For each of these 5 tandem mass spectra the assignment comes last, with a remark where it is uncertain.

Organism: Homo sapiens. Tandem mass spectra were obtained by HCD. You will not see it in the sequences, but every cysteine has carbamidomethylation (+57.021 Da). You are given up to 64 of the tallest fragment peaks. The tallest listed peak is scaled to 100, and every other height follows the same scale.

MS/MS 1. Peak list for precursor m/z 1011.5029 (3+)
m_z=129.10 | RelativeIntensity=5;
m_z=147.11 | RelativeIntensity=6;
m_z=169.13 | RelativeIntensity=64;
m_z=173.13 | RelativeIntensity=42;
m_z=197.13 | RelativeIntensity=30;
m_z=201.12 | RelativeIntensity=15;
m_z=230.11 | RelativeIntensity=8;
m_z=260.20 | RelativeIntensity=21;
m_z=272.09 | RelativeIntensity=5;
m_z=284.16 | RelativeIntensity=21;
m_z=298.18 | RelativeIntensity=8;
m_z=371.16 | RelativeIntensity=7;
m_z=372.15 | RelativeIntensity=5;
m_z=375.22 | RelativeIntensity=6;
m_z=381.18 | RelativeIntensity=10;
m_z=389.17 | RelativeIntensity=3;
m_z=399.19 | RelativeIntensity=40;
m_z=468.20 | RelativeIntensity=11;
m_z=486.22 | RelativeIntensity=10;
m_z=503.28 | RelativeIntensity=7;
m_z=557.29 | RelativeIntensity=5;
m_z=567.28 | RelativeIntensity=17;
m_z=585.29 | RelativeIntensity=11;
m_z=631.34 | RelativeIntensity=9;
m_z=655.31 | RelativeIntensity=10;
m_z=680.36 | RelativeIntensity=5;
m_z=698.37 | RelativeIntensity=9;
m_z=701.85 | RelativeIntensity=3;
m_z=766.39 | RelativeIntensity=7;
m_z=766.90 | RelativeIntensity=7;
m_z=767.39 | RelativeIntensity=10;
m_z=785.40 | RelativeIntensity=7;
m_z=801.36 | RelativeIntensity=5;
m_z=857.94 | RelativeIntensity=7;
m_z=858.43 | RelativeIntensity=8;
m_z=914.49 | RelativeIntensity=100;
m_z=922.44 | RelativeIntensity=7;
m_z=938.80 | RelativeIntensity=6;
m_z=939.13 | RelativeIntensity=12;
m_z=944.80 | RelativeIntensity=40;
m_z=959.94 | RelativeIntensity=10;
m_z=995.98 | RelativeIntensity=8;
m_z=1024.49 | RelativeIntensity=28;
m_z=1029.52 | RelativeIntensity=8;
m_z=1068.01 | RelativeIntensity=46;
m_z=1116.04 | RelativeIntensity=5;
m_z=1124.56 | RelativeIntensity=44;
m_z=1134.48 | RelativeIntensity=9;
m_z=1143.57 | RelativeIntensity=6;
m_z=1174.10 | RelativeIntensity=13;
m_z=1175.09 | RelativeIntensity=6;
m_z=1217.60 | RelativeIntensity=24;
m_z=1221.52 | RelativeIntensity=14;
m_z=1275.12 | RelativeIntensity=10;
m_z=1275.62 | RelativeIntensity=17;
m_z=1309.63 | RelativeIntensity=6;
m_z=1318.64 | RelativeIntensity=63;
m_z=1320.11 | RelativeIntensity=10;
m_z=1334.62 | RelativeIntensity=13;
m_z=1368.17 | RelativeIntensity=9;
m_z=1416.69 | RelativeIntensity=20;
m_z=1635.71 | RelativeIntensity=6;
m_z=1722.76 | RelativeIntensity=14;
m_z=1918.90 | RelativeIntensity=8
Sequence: SLPVSDSVLSGFEQRVQ[+0.9840]EAHLTEDQIF - unlikely, 35%; or SLPVSDSVLSGFEQRVQEAHLTEDQ[+0.9840]IF - unlikely, 30%; or SLPVSDSVLSGFEQ[+0.9840]RVQEAHLTEDQIF - unlikely, 25%
Same sequence; the site is what is uncertain.
Labelled peaks, taking the likeliest candidate:
m_z=129.10 | RelativeIntensity=5 | label=unassigned;
m_z=147.11 | RelativeIntensity=6 | label=unassigned;
m_z=169.13 | RelativeIntensity=64 | label=unassigned;
m_z=173.13 | RelativeIntensity=42 | label=a2;
m_z=197.13 | RelativeIntensity=30 | label=unassigned;
m_z=201.12 | RelativeIntensity=15 | label=b2;
m_z=230.11 | RelativeIntensity=8 | label=unassigned;
m_z=260.20 | RelativeIntensity=21 | label=unassigned;
m_z=272.09 | RelativeIntensity=5 | label=unassigned;
m_z=284.16 | RelativeIntensity=21 | label=int PVS;
m_z=298.18 | RelativeIntensity=8 | label=b3;
m_z=371.16 | RelativeIntensity=7 | label=unassigned;
m_z=372.15 | RelativeIntensity=5 | label=unassigned;
m_z=375.22 | RelativeIntensity=6 | label=unassigned;
m_z=381.18 | RelativeIntensity=10 | label=unassigned;
m_z=389.17 | RelativeIntensity=3 | label=int VSDS;
m_z=399.19 | RelativeIntensity=40 | label=int PVSD;
m_z=468.20 | RelativeIntensity=11 | label=unassigned;
m_z=486.22 | RelativeIntensity=10 | label=unassigned;
m_z=503.28 | RelativeIntensity=7 | label=unassigned;
m_z=557.29 | RelativeIntensity=5 | label=unassigned;
m_z=567.28 | RelativeIntensity=17 | label=unassigned;
m_z=585.29 | RelativeIntensity=11 | label=int PVSDSV;
m_z=631.34 | RelativeIntensity=9 | label=unassigned;
m_z=655.31 | RelativeIntensity=10 | label=unassigned;
m_z=680.36 | RelativeIntensity=5 | label=unassigned;
m_z=698.37 | RelativeIntensity=9 | label=unassigned;
m_z=701.85 | RelativeIntensity=3 | label=unassigned;
m_z=766.39 | RelativeIntensity=7 | label=unassigned;
m_z=766.90 | RelativeIntensity=7 | label=unassigned;
m_z=767.39 | RelativeIntensity=10 | label=b8-18;
m_z=785.40 | RelativeIntensity=7 | label=b8;
m_z=801.36 | RelativeIntensity=5 | label=unassigned;
m_z=857.94 | RelativeIntensity=7 | label=y14^2;
m_z=858.43 | RelativeIntensity=8 | label=unassigned;
m_z=914.49 | RelativeIntensity=100 | label=unassigned;
m_z=922.44 | RelativeIntensity=7 | label=y15^2;
m_z=938.80 | RelativeIntensity=6 | label=unassigned;
m_z=939.13 | RelativeIntensity=12 | label=unassigned;
m_z=944.80 | RelativeIntensity=40 | label=y25^3;
m_z=959.94 | RelativeIntensity=10 | label=unassigned;
m_z=995.98 | RelativeIntensity=8 | label=y16^2;
m_z=1024.49 | RelativeIntensity=28 | label=y17^2;
m_z=1029.52 | RelativeIntensity=8 | label=unassigned;
m_z=1068.01 | RelativeIntensity=46 | label=y18^2;
m_z=1116.04 | RelativeIntensity=5 | label=y19-17^2;
m_z=1124.56 | RelativeIntensity=44 | label=y19^2;
m_z=1134.48 | RelativeIntensity=9 | label=unassigned;
m_z=1143.57 | RelativeIntensity=6 | label=unassigned;
m_z=1174.10 | RelativeIntensity=13 | label=y20^2;
m_z=1175.09 | RelativeIntensity=6 | label=unassigned;
m_z=1217.60 | RelativeIntensity=24 | label=y21^2;
m_z=1221.52 | RelativeIntensity=14 | label=unassigned;
m_z=1275.12 | RelativeIntensity=10 | label=y22^2;
m_z=1275.62 | RelativeIntensity=17 | label=y22^2 13C;
m_z=1309.63 | RelativeIntensity=6 | label=y23-18^2;
m_z=1318.64 | RelativeIntensity=63 | label=b13;
m_z=1320.11 | RelativeIntensity=10 | label=unassigned;
m_z=1334.62 | RelativeIntensity=13 | label=unassigned;
m_z=1368.17 | RelativeIntensity=9 | label=y24^2;
m_z=1416.69 | RelativeIntensity=20 | label=y25^2;
m_z=1635.71 | RelativeIntensity=6 | label=unassigned;
m_z=1722.76 | RelativeIntensity=14 | label=unassigned;
m_z=1918.90 | RelativeIntensity=8 | label=unassigned

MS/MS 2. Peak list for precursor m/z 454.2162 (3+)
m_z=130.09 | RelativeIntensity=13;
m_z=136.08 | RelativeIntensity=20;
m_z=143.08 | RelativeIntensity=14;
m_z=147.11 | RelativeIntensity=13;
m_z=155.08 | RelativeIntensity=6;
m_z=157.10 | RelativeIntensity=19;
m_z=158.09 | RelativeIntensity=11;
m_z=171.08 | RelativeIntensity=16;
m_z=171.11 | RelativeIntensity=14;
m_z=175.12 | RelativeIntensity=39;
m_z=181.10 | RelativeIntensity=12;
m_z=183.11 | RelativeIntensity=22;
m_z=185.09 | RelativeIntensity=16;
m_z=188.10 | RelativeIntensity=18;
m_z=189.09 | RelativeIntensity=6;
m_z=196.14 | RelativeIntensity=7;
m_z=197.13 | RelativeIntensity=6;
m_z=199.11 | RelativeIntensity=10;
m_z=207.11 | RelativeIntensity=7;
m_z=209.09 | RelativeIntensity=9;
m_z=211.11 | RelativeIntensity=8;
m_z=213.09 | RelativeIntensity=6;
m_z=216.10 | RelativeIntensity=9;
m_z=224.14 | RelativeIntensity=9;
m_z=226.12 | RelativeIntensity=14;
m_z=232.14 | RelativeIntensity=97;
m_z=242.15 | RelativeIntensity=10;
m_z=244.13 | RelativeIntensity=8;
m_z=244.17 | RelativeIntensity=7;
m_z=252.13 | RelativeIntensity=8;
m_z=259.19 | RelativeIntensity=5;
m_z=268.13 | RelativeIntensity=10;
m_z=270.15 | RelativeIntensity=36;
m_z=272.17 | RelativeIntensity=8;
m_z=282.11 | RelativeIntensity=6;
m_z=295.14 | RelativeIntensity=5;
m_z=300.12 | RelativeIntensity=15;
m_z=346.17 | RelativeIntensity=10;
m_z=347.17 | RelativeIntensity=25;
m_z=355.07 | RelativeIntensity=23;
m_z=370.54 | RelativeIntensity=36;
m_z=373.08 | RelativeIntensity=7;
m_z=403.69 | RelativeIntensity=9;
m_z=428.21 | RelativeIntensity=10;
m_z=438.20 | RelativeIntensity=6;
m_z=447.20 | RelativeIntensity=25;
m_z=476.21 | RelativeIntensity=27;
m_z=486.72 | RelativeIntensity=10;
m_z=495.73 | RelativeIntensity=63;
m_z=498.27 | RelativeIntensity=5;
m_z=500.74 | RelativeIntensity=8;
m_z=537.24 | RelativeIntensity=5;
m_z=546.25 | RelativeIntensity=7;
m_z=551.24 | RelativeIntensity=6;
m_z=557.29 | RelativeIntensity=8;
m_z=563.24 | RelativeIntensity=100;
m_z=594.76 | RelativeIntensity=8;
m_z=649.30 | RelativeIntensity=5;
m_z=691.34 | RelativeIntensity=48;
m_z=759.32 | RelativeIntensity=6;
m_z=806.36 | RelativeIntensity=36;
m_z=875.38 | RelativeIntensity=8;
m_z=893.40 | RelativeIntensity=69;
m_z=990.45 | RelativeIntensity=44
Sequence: [+42.0106]-LNTPSDKSEDGR - confident, 99%
Formula: C54H89N17O24 | Monoisotopic mass: 1359.6266 Da | Mass error: +0.1 ppm | Intensity explained: 73%
Labelled peaks:
m_z=130.09 | RelativeIntensity=13 | label=unassigned;
m_z=136.08 | RelativeIntensity=20 | label=unassigned;
m_z=143.08 | RelativeIntensity=14 | label=unassigned;
m_z=147.11 | RelativeIntensity=13 | label=unassigned;
m_z=155.08 | RelativeIntensity=6 | label=unassigned;
m_z=157.10 | RelativeIntensity=19 | label=int PS-28;
m_z=158.09 | RelativeIntensity=11 | label=y1-17;
m_z=171.08 | RelativeIntensity=16 | label=unassigned;
m_z=171.11 | RelativeIntensity=14 | label=int TP-28;
m_z=175.12 | RelativeIntensity=39 | label=y1;
m_z=181.10 | RelativeIntensity=12 | label=int TP-18;
m_z=183.11 | RelativeIntensity=22 | label=unassigned;
m_z=185.09 | RelativeIntensity=16 | label=int PS;
m_z=188.10 | RelativeIntensity=18 | label=int NT-28;
m_z=189.09 | RelativeIntensity=6 | label=unassigned;
m_z=196.14 | RelativeIntensity=7 | label=unassigned;
m_z=197.13 | RelativeIntensity=6 | label=unassigned;
m_z=199.11 | RelativeIntensity=10 | label=int TP;
m_z=207.11 | RelativeIntensity=7 | label=unassigned;
m_z=209.09 | RelativeIntensity=9 | label=unassigned;
m_z=211.11 | RelativeIntensity=8 | label=unassigned;
m_z=213.09 | RelativeIntensity=6 | label=unassigned;
m_z=216.10 | RelativeIntensity=9 | label=int NT;
m_z=224.14 | RelativeIntensity=9 | label=unassigned;
m_z=226.12 | RelativeIntensity=14 | label=unassigned;
m_z=232.14 | RelativeIntensity=97 | label=y2;
m_z=242.15 | RelativeIntensity=10 | label=a2;
m_z=244.13 | RelativeIntensity=8 | label=int DK;
m_z=244.17 | RelativeIntensity=7 | label=unassigned;
m_z=252.13 | RelativeIntensity=8 | label=b2-18;
m_z=259.19 | RelativeIntensity=5 | label=unassigned;
m_z=268.13 | RelativeIntensity=10 | label=unassigned;
m_z=270.15 | RelativeIntensity=36 | label=b2;
m_z=272.17 | RelativeIntensity=8 | label=unassigned;
m_z=282.11 | RelativeIntensity=6 | label=int PSD-18;
m_z=295.14 | RelativeIntensity=5 | label=unassigned;
m_z=300.12 | RelativeIntensity=15 | label=int PSD;
m_z=346.17 | RelativeIntensity=10 | label=y6^2;
m_z=347.17 | RelativeIntensity=25 | label=y3;
m_z=355.07 | RelativeIntensity=23 | label=unassigned;
m_z=370.54 | RelativeIntensity=36 | label=unassigned;
m_z=373.08 | RelativeIntensity=7 | label=unassigned;
m_z=403.69 | RelativeIntensity=9 | label=y7^2;
m_z=428.21 | RelativeIntensity=10 | label=int PSDK;
m_z=438.20 | RelativeIntensity=6 | label=y8-18^2;
m_z=447.20 | RelativeIntensity=25 | label=y8^2;
m_z=476.21 | RelativeIntensity=27 | label=y4;
m_z=486.72 | RelativeIntensity=10 | label=y9-18^2;
m_z=495.73 | RelativeIntensity=63 | label=y9^2;
m_z=498.27 | RelativeIntensity=5 | label=unassigned;
m_z=500.74 | RelativeIntensity=8 | label=unassigned;
m_z=537.24 | RelativeIntensity=5 | label=y10-18^2;
m_z=546.25 | RelativeIntensity=7 | label=y10^2;
m_z=551.24 | RelativeIntensity=6 | label=unassigned;
m_z=557.29 | RelativeIntensity=8 | label=unassigned;
m_z=563.24 | RelativeIntensity=100 | label=y5;
m_z=594.76 | RelativeIntensity=8 | label=y11-17^2;
m_z=649.30 | RelativeIntensity=5 | label=unassigned;
m_z=691.34 | RelativeIntensity=48 | label=y6;
m_z=759.32 | RelativeIntensity=6 | label=unassigned;
m_z=806.36 | RelativeIntensity=36 | label=y7;
m_z=875.38 | RelativeIntensity=8 | label=y8-18;
m_z=893.40 | RelativeIntensity=69 | label=y8;
m_z=990.45 | RelativeIntensity=44 | label=y9

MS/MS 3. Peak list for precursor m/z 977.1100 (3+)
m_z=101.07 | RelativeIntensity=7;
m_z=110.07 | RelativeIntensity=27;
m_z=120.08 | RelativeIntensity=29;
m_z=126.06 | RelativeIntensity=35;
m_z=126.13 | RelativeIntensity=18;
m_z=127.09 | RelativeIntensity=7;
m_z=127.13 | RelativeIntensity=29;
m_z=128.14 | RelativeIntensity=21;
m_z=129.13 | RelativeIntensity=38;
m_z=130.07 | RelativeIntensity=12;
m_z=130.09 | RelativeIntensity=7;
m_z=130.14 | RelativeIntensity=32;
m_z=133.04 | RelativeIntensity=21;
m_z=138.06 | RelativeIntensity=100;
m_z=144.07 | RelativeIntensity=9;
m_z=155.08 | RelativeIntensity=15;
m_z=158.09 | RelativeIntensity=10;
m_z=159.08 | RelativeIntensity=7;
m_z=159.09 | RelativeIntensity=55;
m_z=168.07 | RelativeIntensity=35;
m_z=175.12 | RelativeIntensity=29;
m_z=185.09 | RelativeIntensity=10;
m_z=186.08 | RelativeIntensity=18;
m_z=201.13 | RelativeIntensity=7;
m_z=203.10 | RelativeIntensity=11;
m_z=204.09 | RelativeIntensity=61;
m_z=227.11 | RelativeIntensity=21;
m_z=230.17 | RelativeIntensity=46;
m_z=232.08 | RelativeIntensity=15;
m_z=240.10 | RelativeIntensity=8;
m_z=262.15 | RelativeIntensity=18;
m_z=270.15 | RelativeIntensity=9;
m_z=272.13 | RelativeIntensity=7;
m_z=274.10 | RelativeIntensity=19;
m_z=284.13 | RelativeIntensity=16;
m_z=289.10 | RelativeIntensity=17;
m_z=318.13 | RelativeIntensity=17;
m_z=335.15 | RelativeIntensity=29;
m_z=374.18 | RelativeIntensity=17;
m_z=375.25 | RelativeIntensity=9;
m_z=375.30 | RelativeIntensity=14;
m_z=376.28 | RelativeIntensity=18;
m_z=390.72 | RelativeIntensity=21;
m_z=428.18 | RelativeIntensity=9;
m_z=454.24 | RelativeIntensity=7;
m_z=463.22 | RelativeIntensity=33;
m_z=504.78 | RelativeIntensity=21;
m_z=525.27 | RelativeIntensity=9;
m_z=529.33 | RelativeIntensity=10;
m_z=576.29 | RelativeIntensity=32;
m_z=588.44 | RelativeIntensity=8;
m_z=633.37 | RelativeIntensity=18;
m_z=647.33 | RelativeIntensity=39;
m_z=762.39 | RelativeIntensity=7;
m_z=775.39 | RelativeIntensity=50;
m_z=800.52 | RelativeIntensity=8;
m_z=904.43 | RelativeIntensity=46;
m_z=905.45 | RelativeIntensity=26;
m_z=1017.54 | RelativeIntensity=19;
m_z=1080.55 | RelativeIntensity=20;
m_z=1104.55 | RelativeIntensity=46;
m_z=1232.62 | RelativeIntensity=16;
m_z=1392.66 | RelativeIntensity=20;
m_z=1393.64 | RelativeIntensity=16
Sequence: TTSSLACAQGPEFWCQSLEQALQCR isolated at M+1 - probable, 90%
Formula: C122H190N36O42S3 | Monoisotopic mass: 2927.3000 Da | Intensity explained: 34%
Labelled peaks:
m_z=101.07 | RelativeIntensity=7 | label=immonium Q;
m_z=110.07 | RelativeIntensity=27 | label=unassigned;
m_z=120.08 | RelativeIntensity=29 | label=immonium F;
m_z=126.06 | RelativeIntensity=35 | label=unassigned;
m_z=126.13 | RelativeIntensity=18 | label=unassigned;
m_z=127.09 | RelativeIntensity=7 | label=unassigned;
m_z=127.13 | RelativeIntensity=29 | label=unassigned;
m_z=128.14 | RelativeIntensity=21 | label=unassigned;
m_z=129.13 | RelativeIntensity=38 | label=unassigned;
m_z=130.07 | RelativeIntensity=12 | label=unassigned;
m_z=130.09 | RelativeIntensity=7 | label=unassigned;
m_z=130.14 | RelativeIntensity=32 | label=unassigned;
m_z=133.04 | RelativeIntensity=21 | label=immonium C(cam);
m_z=138.06 | RelativeIntensity=100 | label=unassigned;
m_z=144.07 | RelativeIntensity=9 | label=unassigned;
m_z=155.08 | RelativeIntensity=15 | label=unassigned;
m_z=158.09 | RelativeIntensity=10 | label=y1-17;
m_z=159.08 | RelativeIntensity=7 | label=unassigned;
m_z=159.09 | RelativeIntensity=55 | label=immonium W;
m_z=168.07 | RelativeIntensity=35 | label=unassigned;
m_z=175.12 | RelativeIntensity=29 | label=y1;
m_z=185.09 | RelativeIntensity=10 | label=b2-18;
m_z=186.08 | RelativeIntensity=18 | label=unassigned;
m_z=201.13 | RelativeIntensity=7 | label=unassigned;
m_z=203.10 | RelativeIntensity=11 | label=b2;
m_z=204.09 | RelativeIntensity=61 | label=unassigned;
m_z=227.11 | RelativeIntensity=21 | label=unassigned;
m_z=230.17 | RelativeIntensity=46 | label=unassigned;
m_z=232.08 | RelativeIntensity=15 | label=unassigned;
m_z=240.10 | RelativeIntensity=8 | label=unassigned;
m_z=262.15 | RelativeIntensity=18 | label=unassigned;
m_z=270.15 | RelativeIntensity=9 | label=unassigned;
m_z=272.13 | RelativeIntensity=7 | label=b3-18;
m_z=274.10 | RelativeIntensity=19 | label=unassigned;
m_z=284.13 | RelativeIntensity=16 | label=unassigned;
m_z=289.10 | RelativeIntensity=17 | label=unassigned;
m_z=318.13 | RelativeIntensity=17 | label=y2-17;
m_z=335.15 | RelativeIntensity=29 | label=y2;
m_z=374.18 | RelativeIntensity=17 | label=unassigned;
m_z=375.25 | RelativeIntensity=9 | label=unassigned;
m_z=375.30 | RelativeIntensity=14 | label=unassigned;
m_z=376.28 | RelativeIntensity=18 | label=unassigned;
m_z=390.72 | RelativeIntensity=21 | label=unassigned;
m_z=428.18 | RelativeIntensity=9 | label=unassigned;
m_z=454.24 | RelativeIntensity=7 | label=unassigned;
m_z=463.22 | RelativeIntensity=33 | label=unassigned;
m_z=504.78 | RelativeIntensity=21 | label=unassigned;
m_z=525.27 | RelativeIntensity=9 | label=unassigned;
m_z=529.33 | RelativeIntensity=10 | label=unassigned;
m_z=576.29 | RelativeIntensity=32 | label=y4;
m_z=588.44 | RelativeIntensity=8 | label=unassigned;
m_z=633.37 | RelativeIntensity=18 | label=unassigned;
m_z=647.33 | RelativeIntensity=39 | label=y5;
m_z=762.39 | RelativeIntensity=7 | label=unassigned;
m_z=775.39 | RelativeIntensity=50 | label=y6;
m_z=800.52 | RelativeIntensity=8 | label=unassigned;
m_z=904.43 | RelativeIntensity=46 | label=y7;
m_z=905.45 | RelativeIntensity=26 | label=unassigned;
m_z=1017.54 | RelativeIntensity=19 | label=unassigned;
m_z=1080.55 | RelativeIntensity=20 | label=unassigned;
m_z=1104.55 | RelativeIntensity=46 | label=y9;
m_z=1232.62 | RelativeIntensity=16 | label=y10;
m_z=1392.66 | RelativeIntensity=20 | label=y11;
m_z=1393.64 | RelativeIntensity=16 | label=unassigned

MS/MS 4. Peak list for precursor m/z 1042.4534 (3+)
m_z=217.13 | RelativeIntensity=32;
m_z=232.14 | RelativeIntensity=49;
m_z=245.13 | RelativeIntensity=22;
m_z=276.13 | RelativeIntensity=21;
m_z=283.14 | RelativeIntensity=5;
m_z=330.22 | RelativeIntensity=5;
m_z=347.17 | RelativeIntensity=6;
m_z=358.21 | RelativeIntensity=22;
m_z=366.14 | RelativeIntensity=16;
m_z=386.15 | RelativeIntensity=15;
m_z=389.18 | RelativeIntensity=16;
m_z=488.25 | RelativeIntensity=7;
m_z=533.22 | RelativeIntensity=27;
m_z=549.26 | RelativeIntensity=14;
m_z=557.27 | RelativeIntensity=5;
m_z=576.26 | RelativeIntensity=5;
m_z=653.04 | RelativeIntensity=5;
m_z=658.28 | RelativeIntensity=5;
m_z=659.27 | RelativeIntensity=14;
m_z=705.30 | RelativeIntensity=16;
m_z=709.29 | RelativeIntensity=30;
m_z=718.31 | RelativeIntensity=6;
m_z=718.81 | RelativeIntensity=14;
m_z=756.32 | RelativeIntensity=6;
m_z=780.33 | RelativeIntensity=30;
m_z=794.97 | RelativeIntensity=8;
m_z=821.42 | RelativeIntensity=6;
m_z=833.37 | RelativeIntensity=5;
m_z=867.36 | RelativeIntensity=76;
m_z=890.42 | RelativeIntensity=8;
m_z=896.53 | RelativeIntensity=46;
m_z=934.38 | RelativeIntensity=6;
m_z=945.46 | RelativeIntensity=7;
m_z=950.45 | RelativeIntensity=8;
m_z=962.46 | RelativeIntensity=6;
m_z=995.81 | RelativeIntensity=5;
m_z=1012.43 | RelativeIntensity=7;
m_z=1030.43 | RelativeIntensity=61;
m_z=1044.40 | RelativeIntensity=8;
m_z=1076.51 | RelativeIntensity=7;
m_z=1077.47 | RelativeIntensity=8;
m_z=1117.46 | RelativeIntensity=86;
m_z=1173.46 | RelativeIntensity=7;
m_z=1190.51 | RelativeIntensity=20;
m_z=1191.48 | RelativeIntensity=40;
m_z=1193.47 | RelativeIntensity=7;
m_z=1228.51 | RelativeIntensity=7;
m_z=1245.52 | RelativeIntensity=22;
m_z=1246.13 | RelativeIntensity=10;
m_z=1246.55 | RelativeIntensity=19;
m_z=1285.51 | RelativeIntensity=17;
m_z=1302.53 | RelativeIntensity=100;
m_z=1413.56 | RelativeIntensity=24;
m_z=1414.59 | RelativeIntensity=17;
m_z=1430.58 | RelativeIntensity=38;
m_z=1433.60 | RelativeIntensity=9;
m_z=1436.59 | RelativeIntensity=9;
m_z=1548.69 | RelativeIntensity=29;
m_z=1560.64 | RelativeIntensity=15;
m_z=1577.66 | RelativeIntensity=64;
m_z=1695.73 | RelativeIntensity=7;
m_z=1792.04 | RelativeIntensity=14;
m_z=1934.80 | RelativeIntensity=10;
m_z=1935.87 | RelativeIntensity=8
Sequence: DGN[+0.9840]ADGKPCQFPFIFQGQSYSACTTDGR - possible, 55%; or DGNADGKPCQ[+0.9840]FPFIFQGQSYSACTTDGR - possible, 40%
Same sequence; the site is what is uncertain.
Labelled peaks, taking the likeliest candidate:
m_z=217.13 | RelativeIntensity=32 | label=int FP-28;
m_z=232.14 | RelativeIntensity=49 | label=y2;
m_z=245.13 | RelativeIntensity=22 | label=int FP;
m_z=276.13 | RelativeIntensity=21 | label=int QF;
m_z=283.14 | RelativeIntensity=5 | label=unassigned;
m_z=330.22 | RelativeIntensity=5 | label=unassigned;
m_z=347.17 | RelativeIntensity=6 | label=y3;
m_z=358.21 | RelativeIntensity=22 | label=int PFI;
m_z=366.14 | RelativeIntensity=16 | label=unassigned;
m_z=386.15 | RelativeIntensity=15 | label=int PCQ;
m_z=389.18 | RelativeIntensity=16 | label=unassigned;
m_z=488.25 | RelativeIntensity=7 | label=unassigned;
m_z=533.22 | RelativeIntensity=27 | label=int PCQF;
m_z=549.26 | RelativeIntensity=14 | label=y5;
m_z=557.27 | RelativeIntensity=5 | label=unassigned;
m_z=576.26 | RelativeIntensity=5 | label=unassigned;
m_z=653.04 | RelativeIntensity=5 | label=unassigned;
m_z=658.28 | RelativeIntensity=5 | label=unassigned;
m_z=659.27 | RelativeIntensity=14 | label=b7;
m_z=705.30 | RelativeIntensity=16 | label=unassigned;
m_z=709.29 | RelativeIntensity=30 | label=y6;
m_z=718.31 | RelativeIntensity=6 | label=b13^2;
m_z=718.81 | RelativeIntensity=14 | label=unassigned;
m_z=756.32 | RelativeIntensity=6 | label=b8;
m_z=780.33 | RelativeIntensity=30 | label=y7;
m_z=794.97 | RelativeIntensity=8 | label=unassigned;
m_z=821.42 | RelativeIntensity=6 | label=unassigned;
m_z=833.37 | RelativeIntensity=5 | label=unassigned;
m_z=867.36 | RelativeIntensity=76 | label=y8;
m_z=890.42 | RelativeIntensity=8 | label=unassigned;
m_z=896.53 | RelativeIntensity=46 | label=unassigned;
m_z=934.38 | RelativeIntensity=6 | label=unassigned;
m_z=945.46 | RelativeIntensity=7 | label=unassigned;
m_z=950.45 | RelativeIntensity=8 | label=unassigned;
m_z=962.46 | RelativeIntensity=6 | label=unassigned;
m_z=995.81 | RelativeIntensity=5 | label=unassigned;
m_z=1012.43 | RelativeIntensity=7 | label=y9-18;
m_z=1030.43 | RelativeIntensity=61 | label=y9;
m_z=1044.40 | RelativeIntensity=8 | label=b10;
m_z=1076.51 | RelativeIntensity=7 | label=unassigned;
m_z=1077.47 | RelativeIntensity=8 | label=unassigned;
m_z=1117.46 | RelativeIntensity=86 | label=y10;
m_z=1173.46 | RelativeIntensity=7 | label=b11-18;
m_z=1190.51 | RelativeIntensity=20 | label=unassigned;
m_z=1191.48 | RelativeIntensity=40 | label=b11;
m_z=1193.47 | RelativeIntensity=7 | label=unassigned;
m_z=1228.51 | RelativeIntensity=7 | label=y11-17;
m_z=1245.52 | RelativeIntensity=22 | label=y11;
m_z=1246.13 | RelativeIntensity=10 | label=unassigned;
m_z=1246.55 | RelativeIntensity=19 | label=unassigned;
m_z=1285.51 | RelativeIntensity=17 | label=y12-17;
m_z=1302.53 | RelativeIntensity=100 | label=y12;
m_z=1413.56 | RelativeIntensity=24 | label=y13-17;
m_z=1414.59 | RelativeIntensity=17 | label=unassigned;
m_z=1430.58 | RelativeIntensity=38 | label=y13;
m_z=1433.60 | RelativeIntensity=9 | label=unassigned;
m_z=1436.59 | RelativeIntensity=9 | label=unassigned;
m_z=1548.69 | RelativeIntensity=29 | label=b14;
m_z=1560.64 | RelativeIntensity=15 | label=y14-17;
m_z=1577.66 | RelativeIntensity=64 | label=y14;
m_z=1695.73 | RelativeIntensity=7 | label=b15;
m_z=1792.04 | RelativeIntensity=14 | label=unassigned;
m_z=1934.80 | RelativeIntensity=10 | label=unassigned;
m_z=1935.87 | RelativeIntensity=8 | label=unassigned

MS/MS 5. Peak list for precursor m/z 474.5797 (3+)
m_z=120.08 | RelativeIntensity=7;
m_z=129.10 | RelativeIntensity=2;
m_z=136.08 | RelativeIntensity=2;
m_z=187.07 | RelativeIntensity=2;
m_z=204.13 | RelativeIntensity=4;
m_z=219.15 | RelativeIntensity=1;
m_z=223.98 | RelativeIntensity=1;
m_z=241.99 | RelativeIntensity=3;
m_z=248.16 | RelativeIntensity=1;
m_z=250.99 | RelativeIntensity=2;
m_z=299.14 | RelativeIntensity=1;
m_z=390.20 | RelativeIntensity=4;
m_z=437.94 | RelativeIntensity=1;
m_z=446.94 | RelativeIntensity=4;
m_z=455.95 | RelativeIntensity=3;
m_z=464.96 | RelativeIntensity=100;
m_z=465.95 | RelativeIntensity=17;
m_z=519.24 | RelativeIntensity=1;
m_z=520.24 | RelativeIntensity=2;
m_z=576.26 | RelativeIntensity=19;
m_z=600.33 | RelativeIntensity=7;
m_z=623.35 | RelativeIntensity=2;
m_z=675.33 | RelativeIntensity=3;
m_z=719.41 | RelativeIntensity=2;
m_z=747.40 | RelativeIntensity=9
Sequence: KVSVGEFVGEGEGK - probable, 90%
Formula: C62H100N16O22 | Monoisotopic mass: 1420.7198 Da | Mass error: -1.8 ppm | Intensity explained: 29%
Labelled peaks:
m_z=120.08 | RelativeIntensity=7 | label=immonium F;
m_z=129.10 | RelativeIntensity=2 | label=y1-18;
m_z=136.08 | RelativeIntensity=2 | label=unassigned;
m_z=187.07 | RelativeIntensity=2 | label=unassigned;
m_z=204.13 | RelativeIntensity=4 | label=y2;
m_z=219.15 | RelativeIntensity=1 | label=unassigned;
m_z=223.98 | RelativeIntensity=1 | label=unassigned;
m_z=241.99 | RelativeIntensity=3 | label=unassigned;
m_z=248.16 | RelativeIntensity=1 | label=unassigned;
m_z=250.99 | RelativeIntensity=2 | label=unassigned;
m_z=299.14 | RelativeIntensity=1 | label=unassigned;
m_z=390.20 | RelativeIntensity=4 | label=y4;
m_z=437.94 | RelativeIntensity=1 | label=unassigned;
m_z=446.94 | RelativeIntensity=4 | label=unassigned;
m_z=455.95 | RelativeIntensity=3 | label=unassigned;
m_z=464.96 | RelativeIntensity=100 | label=unassigned;
m_z=465.95 | RelativeIntensity=17 | label=unassigned;
m_z=519.24 | RelativeIntensity=1 | label=y5;
m_z=520.24 | RelativeIntensity=2 | label=unassigned;
m_z=576.26 | RelativeIntensity=19 | label=y6;
m_z=600.33 | RelativeIntensity=7 | label=b6;
m_z=623.35 | RelativeIntensity=2 | label=unassigned;
m_z=675.33 | RelativeIntensity=3 | label=y7;
m_z=719.41 | RelativeIntensity=2 | label=a7;
m_z=747.40 | RelativeIntensity=9 | label=b7